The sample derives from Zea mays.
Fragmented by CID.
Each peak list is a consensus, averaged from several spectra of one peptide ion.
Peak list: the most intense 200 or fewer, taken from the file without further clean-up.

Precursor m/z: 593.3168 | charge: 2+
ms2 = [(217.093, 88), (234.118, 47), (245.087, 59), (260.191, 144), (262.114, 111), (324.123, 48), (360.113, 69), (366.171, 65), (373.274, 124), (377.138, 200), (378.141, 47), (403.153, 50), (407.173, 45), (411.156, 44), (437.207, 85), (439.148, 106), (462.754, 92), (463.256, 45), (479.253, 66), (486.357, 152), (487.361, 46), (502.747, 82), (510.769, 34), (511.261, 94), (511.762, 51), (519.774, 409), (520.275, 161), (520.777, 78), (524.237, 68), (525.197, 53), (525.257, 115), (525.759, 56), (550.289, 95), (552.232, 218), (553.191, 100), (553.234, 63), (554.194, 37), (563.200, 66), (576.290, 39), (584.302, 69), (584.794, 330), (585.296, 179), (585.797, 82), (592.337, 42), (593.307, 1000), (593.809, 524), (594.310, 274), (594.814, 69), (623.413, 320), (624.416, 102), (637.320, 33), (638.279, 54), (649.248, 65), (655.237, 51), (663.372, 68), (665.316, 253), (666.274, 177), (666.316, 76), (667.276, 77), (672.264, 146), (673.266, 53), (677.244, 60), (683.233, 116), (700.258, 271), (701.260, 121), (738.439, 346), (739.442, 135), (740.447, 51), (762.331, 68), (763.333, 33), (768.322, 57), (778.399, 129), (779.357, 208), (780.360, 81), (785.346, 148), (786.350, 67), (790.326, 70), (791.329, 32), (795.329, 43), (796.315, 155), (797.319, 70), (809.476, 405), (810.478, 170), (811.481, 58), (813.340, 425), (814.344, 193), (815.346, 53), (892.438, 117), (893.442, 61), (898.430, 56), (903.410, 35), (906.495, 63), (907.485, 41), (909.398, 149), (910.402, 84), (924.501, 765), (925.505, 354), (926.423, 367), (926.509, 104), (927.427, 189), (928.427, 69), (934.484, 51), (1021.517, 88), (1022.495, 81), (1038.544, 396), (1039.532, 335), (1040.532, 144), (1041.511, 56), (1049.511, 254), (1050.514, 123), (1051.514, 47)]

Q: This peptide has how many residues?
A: Number of residues: 10.

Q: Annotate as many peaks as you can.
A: y2 (260.191), y3 (373.274), y4 (486.357), y5 (623.413), y6 (738.439), y7 (809.476), y8 (924.501), y8++ (462.754), y9 (1038.544), y9++ (519.774), b2 (262.114), b3 (377.138), b5 (563.200), b6 (700.258), b7 (813.340), b7++ (407.173), b8 (926.423), y8-H2O (906.495), y9-H2O++ (510.769), b2-NH3 (245.087), b3-NH3 (360.113), b6-NH3 (683.233), b7-H2O (795.329), b7-NH3 (796.315), b8-NH3 (909.398), a2 (234.118), a6 (672.264), a7 (785.346), a8 (898.430), parent-H2O++ (584.302), parent-NH3++ (584.794), parent++ (593.307), internal ADH (324.123), internal DHL (366.171), internal ADHL (437.207), internal DADH (439.148), internal DHLI (479.253), b3 isotope (378.141), y8++ isotope (463.256), y4 isotope (487.361), y9++ isotope (520.275), y9++ 2nd isotope (520.777), parent-NH3++ isotope (585.296), parent-NH3++ 2nd isotope (585.797), parent++ isotope (593.809), parent++ 2nd isotope (594.310), parent++ 3rd isotope (594.814), y5 isotope (624.416), a6 isotope (673.266), b6 isotope (701.260), y6 isotope (739.442), y6 2nd isotope (740.447), a7 isotope (786.350), b7-NH3 isotope (797.319), y7 isotope (810.478), y7 2nd isotope (811.481), b7 isotope (814.344), b7 2nd isotope (815.346), y8-H2O isotope (907.485), b8-NH3 isotope (910.402), y8 isotope (925.505), y8 2nd isotope (926.509), b8 isotope (927.427), b8 2nd isotope (928.427), y9 isotope (1039.532), y9 2nd isotope (1040.532)

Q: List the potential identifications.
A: FNDADHLILK
Match confidence: near certain, 99%
Competing matches: nothing close

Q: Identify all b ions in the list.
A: b2, b3, b5, b6, b7 and b8.

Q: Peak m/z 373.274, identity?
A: The ion at m/z 373.274 is y3, corresponding to the last 3 residues (ILK), charge 1+.